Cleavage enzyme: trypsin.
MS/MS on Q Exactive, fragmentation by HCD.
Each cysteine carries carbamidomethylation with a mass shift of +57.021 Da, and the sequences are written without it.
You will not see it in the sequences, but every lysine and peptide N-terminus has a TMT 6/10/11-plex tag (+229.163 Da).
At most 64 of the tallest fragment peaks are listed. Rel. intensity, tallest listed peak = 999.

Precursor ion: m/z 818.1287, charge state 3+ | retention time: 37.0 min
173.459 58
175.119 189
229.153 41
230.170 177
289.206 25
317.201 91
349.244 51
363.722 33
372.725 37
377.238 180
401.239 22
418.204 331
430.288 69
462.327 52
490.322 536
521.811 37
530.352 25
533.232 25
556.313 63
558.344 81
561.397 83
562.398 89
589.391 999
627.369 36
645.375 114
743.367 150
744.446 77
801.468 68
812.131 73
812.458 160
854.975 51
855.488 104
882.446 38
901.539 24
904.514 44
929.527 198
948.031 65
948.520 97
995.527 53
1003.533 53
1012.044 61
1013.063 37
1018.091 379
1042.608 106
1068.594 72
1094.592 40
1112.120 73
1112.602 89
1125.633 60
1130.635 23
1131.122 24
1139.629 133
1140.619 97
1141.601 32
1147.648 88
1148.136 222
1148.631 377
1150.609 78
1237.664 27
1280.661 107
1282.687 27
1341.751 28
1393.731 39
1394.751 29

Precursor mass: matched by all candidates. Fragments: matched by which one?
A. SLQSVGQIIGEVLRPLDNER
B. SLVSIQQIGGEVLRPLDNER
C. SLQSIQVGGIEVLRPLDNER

Best fit: A

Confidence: firm, 99%
Fragment matches:
175.119 → y1
418.204 → y3
533.232 → y4
743.367 → y6
556.313 → y9(2+)
854.975 → y15(2+)
904.514 → y16(2+)
948.031 → y17(2+)
1012.044 → y18(2+)
1068.594 → y19(2+)
317.201 → b1
430.288 → b2
558.344 → b3
645.375 → b4
744.446 → b5
801.468 → b6
929.527 → b7
1042.608 → b8
1341.751 → b11
1018.091 → b17(2+)
1139.629 → b19(2+)
882.446 → y7-NH3
995.527 → y8-NH3
1094.592 → y9-NH3
1280.661 → y11-NH3
1393.731 → y12-NH3
1003.533 → y18-NH3(2+)
627.369 → b4-H2O
1130.635 → b19-H2O(2+)
1131.122 → b19-NH3(2+)
289.206 → a1
530.352 → a3
812.131 → p-H2O(3+)
812.458 → p-NH3(3+)
230.170 → tag ion